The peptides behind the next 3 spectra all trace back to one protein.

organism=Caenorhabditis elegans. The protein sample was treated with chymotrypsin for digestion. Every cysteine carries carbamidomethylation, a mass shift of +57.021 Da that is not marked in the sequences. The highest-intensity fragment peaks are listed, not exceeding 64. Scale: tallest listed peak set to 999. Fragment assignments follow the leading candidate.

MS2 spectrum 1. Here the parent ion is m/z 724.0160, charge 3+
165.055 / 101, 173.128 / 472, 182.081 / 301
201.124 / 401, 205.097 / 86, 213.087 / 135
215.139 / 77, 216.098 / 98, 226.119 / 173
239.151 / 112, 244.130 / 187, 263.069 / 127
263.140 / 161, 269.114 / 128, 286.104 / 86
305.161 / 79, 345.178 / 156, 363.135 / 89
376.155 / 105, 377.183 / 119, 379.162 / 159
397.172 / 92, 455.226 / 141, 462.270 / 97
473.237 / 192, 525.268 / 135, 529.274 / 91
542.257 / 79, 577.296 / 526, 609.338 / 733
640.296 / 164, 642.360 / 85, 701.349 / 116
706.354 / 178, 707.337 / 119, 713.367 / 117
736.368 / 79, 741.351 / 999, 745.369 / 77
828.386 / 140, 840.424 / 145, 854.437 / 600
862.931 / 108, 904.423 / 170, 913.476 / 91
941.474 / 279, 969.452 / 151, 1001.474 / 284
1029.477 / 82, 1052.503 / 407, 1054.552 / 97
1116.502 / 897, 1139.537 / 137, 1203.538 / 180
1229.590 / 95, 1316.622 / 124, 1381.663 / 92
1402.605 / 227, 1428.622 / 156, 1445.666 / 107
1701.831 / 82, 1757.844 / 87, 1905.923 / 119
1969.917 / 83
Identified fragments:
m/z 182.081: y1 +Y
m/z 269.114: y2 +S
m/z 397.172: y3 +Q
m/z 525.268: y4 +K
m/z 263.140: y4++
m/z 640.296: y5 +D
m/z 741.351: y6 +T
m/z 854.437: y7 +I
m/z 969.452: y8 +D
m/z 1116.502: y9 +M[Oxidation]
m/z 1229.590: y10 +I
m/z 1445.666: y12 +SE
m/z 1757.844: y15 +VRG
m/z 1969.917: y17 +PD
m/z 201.124: b2 +IS
m/z 941.474: b9
m/z 1054.552: b10 +I
m/z 1316.622: b12 +M[Oxidation]D
m/z 379.162: y3-H2O
m/z 1428.622: y12-NH3
m/z 1905.923: y17-CH4SO
m/z 706.354: b13-H2O++
m/z 173.128: a2
m/z 913.476: a9
m/z 213.087: internal PD
m/z 215.139: internal IT
m/z 216.098: internal QS
m/z 244.130: internal DK
m/z 263.069: internal M[Oxidation]D
m/z 345.178: internal TDK
m/z 376.155: internal IM[Oxidation]D
m/z 473.237: internal TDKQ
Rank 1: ISPDVRGSEIM[Oxidation]DITDKQSY (99%)

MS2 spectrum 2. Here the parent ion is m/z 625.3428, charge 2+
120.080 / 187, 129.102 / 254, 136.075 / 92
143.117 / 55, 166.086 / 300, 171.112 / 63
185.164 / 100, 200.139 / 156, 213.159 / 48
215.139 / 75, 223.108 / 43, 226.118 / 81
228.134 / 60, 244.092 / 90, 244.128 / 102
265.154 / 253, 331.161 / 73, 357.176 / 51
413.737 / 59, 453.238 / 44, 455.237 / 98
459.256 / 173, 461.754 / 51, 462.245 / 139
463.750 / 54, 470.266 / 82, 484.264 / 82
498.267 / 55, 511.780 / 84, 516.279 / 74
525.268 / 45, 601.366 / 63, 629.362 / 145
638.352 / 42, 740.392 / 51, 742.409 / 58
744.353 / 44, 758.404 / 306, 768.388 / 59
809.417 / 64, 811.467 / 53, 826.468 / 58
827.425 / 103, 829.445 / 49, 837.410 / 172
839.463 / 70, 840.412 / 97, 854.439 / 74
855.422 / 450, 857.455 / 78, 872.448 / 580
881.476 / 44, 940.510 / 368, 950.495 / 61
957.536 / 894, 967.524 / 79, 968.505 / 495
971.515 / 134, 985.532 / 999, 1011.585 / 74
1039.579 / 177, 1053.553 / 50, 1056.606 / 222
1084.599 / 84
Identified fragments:
m/z 166.086: y1 +F
m/z 265.154: y2 +V
m/z 244.128: b2 +KD
m/z 331.161: b3 +S
m/z 459.256: b4 +K
m/z 516.279: b5 +G
m/z 629.362: b6 +L
m/z 758.404: b7 +E
m/z 872.448: b8 +N
m/z 985.532: b9 +L
m/z 1084.599: b10 +V
m/z 226.118: b2-H2O
m/z 498.267: b5-H2O
m/z 740.392: b7-H2O
m/z 854.439: b8-H2O
m/z 855.422: b8-NH3
m/z 967.524: b9-H2O
m/z 968.505: b9-NH3
m/z 484.264: b9-H2O++
m/z 601.366: a6
m/z 957.536: a9
m/z 1056.606: a10
m/z 143.117: internal GL-CO
m/z 171.112: internal GL
m/z 185.164: internal LV-CO
m/z 200.139: internal NL-CO
m/z 213.159: internal LV
m/z 228.134: internal NL
m/z 244.092: internal EN
m/z 357.176: internal LEN
m/z 120.080: imm(F)
Rank 1: KDSKGLENLVF (99%)

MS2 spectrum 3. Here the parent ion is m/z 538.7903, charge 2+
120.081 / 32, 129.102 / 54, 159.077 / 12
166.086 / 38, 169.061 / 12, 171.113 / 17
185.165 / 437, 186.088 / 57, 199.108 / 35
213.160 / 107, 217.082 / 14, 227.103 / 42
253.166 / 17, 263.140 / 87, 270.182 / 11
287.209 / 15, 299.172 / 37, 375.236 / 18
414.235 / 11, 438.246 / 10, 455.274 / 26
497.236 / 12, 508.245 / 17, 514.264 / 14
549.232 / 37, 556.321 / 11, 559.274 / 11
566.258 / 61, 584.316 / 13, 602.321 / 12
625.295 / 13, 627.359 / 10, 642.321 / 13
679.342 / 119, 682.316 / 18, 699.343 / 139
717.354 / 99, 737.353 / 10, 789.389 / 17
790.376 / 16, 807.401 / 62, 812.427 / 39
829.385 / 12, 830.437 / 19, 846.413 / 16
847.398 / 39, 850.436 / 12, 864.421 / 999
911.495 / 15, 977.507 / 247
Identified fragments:
m/z 166.086: y1 +F
m/z 566.258: y4 +RED
m/z 679.342: y5 +I
m/z 807.401: y6 +Q
m/z 864.421: y7 +G
m/z 977.507: y8 +L
m/z 213.160: b2 +VL
m/z 270.182: b3 +G
m/z 911.495: b8
m/z 549.232: y4-NH3
m/z 789.389: y6-H2O
m/z 790.376: y6-NH3
m/z 846.413: y7-H2O
m/z 847.398: y7-NH3
m/z 185.165: a2
m/z 171.113: internal LG
m/z 186.088: internal GQ
m/z 299.172: internal LGQ
m/z 455.274: internal GQIR
m/z 514.264: internal IRED
m/z 120.081: imm(F)
Rank 1: VLGQIREDF (99%)

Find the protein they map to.
DUF1248 domain-containing protein (CELE_ZK1248.5, Q23414).

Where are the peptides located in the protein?
KDSKGLENLVF (92-102), ISPDVRGSEIMDITDKQSY (108-126), VLGQIREDF (211-219).

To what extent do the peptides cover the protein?
Covered: 39 of 334 residues = 12%.